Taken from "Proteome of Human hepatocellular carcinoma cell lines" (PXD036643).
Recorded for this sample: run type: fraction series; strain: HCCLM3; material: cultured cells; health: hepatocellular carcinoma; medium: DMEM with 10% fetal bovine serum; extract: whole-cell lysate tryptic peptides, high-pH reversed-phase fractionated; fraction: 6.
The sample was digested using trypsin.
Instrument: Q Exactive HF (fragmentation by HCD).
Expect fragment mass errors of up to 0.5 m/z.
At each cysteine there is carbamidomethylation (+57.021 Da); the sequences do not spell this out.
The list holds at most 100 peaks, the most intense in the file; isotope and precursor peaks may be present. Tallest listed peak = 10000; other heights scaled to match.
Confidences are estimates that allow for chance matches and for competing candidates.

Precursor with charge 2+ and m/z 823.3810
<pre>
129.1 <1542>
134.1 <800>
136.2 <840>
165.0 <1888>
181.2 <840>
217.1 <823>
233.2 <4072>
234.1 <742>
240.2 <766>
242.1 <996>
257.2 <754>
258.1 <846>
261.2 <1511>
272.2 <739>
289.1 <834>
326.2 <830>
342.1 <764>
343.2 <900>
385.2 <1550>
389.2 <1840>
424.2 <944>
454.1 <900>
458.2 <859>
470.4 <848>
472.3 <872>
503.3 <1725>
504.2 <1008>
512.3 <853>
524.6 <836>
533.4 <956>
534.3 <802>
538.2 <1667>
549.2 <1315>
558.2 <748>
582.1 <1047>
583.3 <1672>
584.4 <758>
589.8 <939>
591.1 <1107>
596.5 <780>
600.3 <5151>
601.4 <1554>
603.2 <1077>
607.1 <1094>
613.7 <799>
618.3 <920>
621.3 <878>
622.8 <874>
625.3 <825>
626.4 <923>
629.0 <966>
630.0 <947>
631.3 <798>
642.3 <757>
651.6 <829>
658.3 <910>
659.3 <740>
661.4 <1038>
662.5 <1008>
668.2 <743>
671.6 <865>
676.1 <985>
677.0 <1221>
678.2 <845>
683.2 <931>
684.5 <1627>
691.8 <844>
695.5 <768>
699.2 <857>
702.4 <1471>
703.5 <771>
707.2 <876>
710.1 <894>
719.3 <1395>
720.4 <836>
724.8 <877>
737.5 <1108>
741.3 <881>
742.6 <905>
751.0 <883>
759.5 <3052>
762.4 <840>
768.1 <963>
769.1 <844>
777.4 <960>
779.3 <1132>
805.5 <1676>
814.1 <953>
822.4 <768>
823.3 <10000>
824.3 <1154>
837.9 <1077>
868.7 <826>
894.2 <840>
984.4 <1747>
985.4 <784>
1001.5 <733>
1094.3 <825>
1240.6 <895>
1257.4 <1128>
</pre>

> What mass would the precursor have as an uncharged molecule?
Computed: 1644.747 Da. Method: (m/z − 1.00728) × 2.

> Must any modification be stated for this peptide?
None to report.

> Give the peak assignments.
503.3 -> y4, 600.3 -> y5, 737.5 -> y6, 984.4 -> y8, 261.2 -> b2, 549.2 -> b4, 129.1 -> y1-H2O, 583.3 -> y5-NH3, 684.5 -> y11-H2O^2, 233.2 -> a2, 389.2 -> y3 or b3, 1240.6 -> b10-NH3 or y10-NH3, 1257.4 -> y10 or b10, 584.4 -> y5-NH3+i, 601.4 -> y5+i, 985.4 -> y8+i

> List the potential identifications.
1. FLQCISCHPNNQK, probability 0.99

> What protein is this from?
Dual E2 ubiquitin-conjugating enzyme/E3 ubiquitin-protein ligase BIRC6 (BIRC6, Q9NR09), residues 3767 to 3779.

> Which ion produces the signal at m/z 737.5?
Peak at m/z 737.5, assigned y6: the last 6 residues (HPNNQK), charge 1+.

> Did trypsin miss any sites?
It has none.